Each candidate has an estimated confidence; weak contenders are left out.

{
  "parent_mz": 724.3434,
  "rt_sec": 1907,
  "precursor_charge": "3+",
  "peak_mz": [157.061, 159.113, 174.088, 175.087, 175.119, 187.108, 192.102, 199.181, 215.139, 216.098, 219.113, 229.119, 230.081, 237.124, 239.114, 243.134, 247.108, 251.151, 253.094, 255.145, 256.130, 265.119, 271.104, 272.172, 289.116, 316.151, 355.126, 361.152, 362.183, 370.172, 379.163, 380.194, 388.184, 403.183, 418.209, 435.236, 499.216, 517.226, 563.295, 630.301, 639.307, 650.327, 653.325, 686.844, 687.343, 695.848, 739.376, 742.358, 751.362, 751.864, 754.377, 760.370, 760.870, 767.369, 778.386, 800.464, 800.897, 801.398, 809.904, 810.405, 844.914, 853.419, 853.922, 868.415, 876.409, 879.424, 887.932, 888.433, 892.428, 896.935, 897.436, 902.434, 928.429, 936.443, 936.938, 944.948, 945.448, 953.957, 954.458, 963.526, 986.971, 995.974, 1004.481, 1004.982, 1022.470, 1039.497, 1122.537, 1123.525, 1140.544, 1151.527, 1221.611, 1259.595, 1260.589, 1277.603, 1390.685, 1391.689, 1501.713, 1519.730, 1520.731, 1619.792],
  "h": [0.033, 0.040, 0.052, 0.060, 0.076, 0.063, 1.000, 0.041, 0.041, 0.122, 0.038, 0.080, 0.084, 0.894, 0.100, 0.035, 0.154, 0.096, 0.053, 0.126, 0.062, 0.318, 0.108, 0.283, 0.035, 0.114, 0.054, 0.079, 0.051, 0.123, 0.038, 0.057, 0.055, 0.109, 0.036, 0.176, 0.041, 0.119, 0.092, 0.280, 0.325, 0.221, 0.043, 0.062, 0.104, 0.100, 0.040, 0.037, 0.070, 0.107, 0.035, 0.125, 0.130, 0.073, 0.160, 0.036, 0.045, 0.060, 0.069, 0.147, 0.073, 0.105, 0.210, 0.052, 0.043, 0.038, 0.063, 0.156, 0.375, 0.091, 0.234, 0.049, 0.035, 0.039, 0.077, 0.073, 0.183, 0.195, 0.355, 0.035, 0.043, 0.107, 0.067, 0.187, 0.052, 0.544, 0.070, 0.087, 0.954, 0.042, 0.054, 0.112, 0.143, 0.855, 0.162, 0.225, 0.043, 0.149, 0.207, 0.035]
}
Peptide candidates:
- YTNSSVEIHTFNQSQYPR (0.99)
Theoretical neutral mass: 2170.0079 Da; Mass error: +0.2 ppm; Cleavages seen: 17 of 17; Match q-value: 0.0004; Species: Beta vulgaris; Neutral mass: 2170.008 Da; Residues whose order the peaks leave open: none
Interpreted peaks:
int. SV-CO: 159.113
y1: 175.119
int. SV: 187.108
int. EI-CO: 215.139
int. TN: 216.098
int. VE: 229.119
a2: 237.124
int. HT: 239.114
int. EI: 243.134
b2-H2O: 247.108
int. IH: 251.151
y2-NH3: 255.145
b2: 265.119
int. NSS-H2O: 271.104
y2: 272.172
int. NSS: 289.116
int. SVE: 316.151
b3-H2O: 361.152
int. EIH-H2O: 362.183
b3: 379.163
int. EIH: 380.194
int. NSSV: 388.184
int. SSVE: 403.183
y3-NH3: 418.209
y3: 435.236
y4: 563.295
y10-H2O++: 630.301
y10++: 639.307
y5: 650.327
y11-H2O++: 686.844
y11-H2O++ 13C: 687.343
y11++: 695.848
y12-H2O++: 751.362
y12-H2O++ 13C: 751.864
y12++: 760.370
y12++ 13C: 760.870
y6: 778.386
y13-H2O++: 800.897
y13-NH3++: 801.398
y13++: 809.904
y14-NH3++: 844.914
y14++: 853.419
y14++ 13C: 853.922
b8-H2O: 876.409
y15-H2O++: 887.932
y7: 892.428
y15++: 896.935
y16-H2O++: 944.948
y16-NH3++: 945.448
y16++: 953.957
y16++ 13C: 954.458
y17-NH3++: 995.974
y17++: 1004.481
y8-NH3: 1022.470
y8: 1039.497
y9-H2O: 1122.537
y9-NH3: 1123.525
y9: 1140.544
y10-H2O: 1259.595
y10-NH3: 1260.589
y10: 1277.603
y11: 1390.685
y11 13C: 1391.689
y12-H2O: 1501.713
y12: 1519.730
y12 13C: 1520.731

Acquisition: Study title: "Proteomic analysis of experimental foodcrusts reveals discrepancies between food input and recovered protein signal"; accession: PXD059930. Salmon, beef fat and beetroot were mixed in 20% steps (21 mixtures), cooked repeatedly in ceramic vessels and the charred foodcrust was sampled after the 1st, 5th and 9th cooking and after 52 days of burial. Proteomics tested how well the recovered proteins reflect the food input. This deposit holds a few food reference runs and a foodcrust run. Digestion protease: trypsin. The measurements used Orbitrap Fusion as the mass spectrometer and HCD for fragmentation.